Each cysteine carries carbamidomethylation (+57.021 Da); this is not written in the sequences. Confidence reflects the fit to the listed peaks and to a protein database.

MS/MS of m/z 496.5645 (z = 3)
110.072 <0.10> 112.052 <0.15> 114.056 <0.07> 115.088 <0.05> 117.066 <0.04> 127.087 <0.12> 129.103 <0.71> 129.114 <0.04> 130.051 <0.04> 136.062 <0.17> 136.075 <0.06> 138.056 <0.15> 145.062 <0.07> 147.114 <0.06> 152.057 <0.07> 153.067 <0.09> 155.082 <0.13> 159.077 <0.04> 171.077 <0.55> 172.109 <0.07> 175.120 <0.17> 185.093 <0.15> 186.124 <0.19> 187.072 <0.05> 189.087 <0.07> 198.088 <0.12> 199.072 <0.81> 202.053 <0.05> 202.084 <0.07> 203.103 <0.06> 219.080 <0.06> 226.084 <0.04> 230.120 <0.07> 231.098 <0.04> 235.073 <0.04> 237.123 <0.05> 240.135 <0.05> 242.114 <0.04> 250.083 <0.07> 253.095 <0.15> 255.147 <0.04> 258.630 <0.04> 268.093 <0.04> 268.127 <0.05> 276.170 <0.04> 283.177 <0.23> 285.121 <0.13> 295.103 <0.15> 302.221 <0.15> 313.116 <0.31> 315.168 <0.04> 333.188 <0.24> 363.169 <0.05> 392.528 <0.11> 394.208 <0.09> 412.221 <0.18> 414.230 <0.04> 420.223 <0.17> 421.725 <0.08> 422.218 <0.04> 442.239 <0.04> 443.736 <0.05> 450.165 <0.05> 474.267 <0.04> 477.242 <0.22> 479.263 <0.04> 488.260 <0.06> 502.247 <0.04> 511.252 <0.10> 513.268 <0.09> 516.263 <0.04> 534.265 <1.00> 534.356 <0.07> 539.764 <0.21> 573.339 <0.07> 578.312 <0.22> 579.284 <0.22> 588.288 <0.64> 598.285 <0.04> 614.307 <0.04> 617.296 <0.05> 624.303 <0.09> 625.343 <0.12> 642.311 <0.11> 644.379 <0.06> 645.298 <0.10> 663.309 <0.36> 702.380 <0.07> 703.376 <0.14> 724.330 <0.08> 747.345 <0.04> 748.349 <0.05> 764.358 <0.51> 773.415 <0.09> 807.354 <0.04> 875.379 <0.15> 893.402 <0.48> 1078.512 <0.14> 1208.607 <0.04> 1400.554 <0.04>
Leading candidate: [Delta:H(2)C(2)]-DGNPGKETEGGSGTR (0.85)
Modified residues: an acetaldehyde adduct on the N-terminus
Theoretical neutral mass: 1486.6648 Da
Share of listed intensity explained: 65%
Bonds covered: 13 of 14
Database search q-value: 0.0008
Observed mass: 1486.672 Da
Ion assignments:
- y1, 175.120
- y2, 276.170
- y3, 333.188
- y4, 420.223
- y5, 477.242
- y6, 534.265
- y7, 663.309
- y8, 764.358
- y9, 893.402
- y10²⁺, 511.252
- y11, 1078.512
- y11²⁺, 539.764
- y12²⁺, 588.288
- y12³⁺, 392.528
- b2, 199.072
- b3, 313.116
- b7, 724.330
- y5-H2O²⁺, 230.120
- y6-H2O, 516.263
- y6-H2O²⁺, 258.630
- y9-H2O, 875.379
- y10-H2O²⁺, 502.247
- y12-H2O²⁺, 579.284
- b3-H2O, 295.103
- b5-NH3, 450.165
- b8-H2O, 807.354
- a1, 114.056
- a2, 171.077
- a3, 285.121
- int(GS-CO), 117.066
- int(PG-CO), 127.087
- int(GS), 145.062
- int(PG), 155.082
- int(GT), 159.077
- int(GK), 186.124
- int(EG), 187.072
- int(GGS), 202.084
- int(ET-CO), 203.103
- int(ET), 231.098
- int(PGK), 283.177
- int(GKE), 315.168
- int(PGKE), 412.221
- int(PGKET), 513.268
- int(PGKETE), 642.311
- imm. R, 129.114

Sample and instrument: The sample was prepared from Ursus arctos arctos. Sample conditions: material: blood plasma (EDTA); extract: 50K MWCO filter permeate. Digestion protease: trypsin. How were the spectra acquired? On Q Exactive HF, using HCD.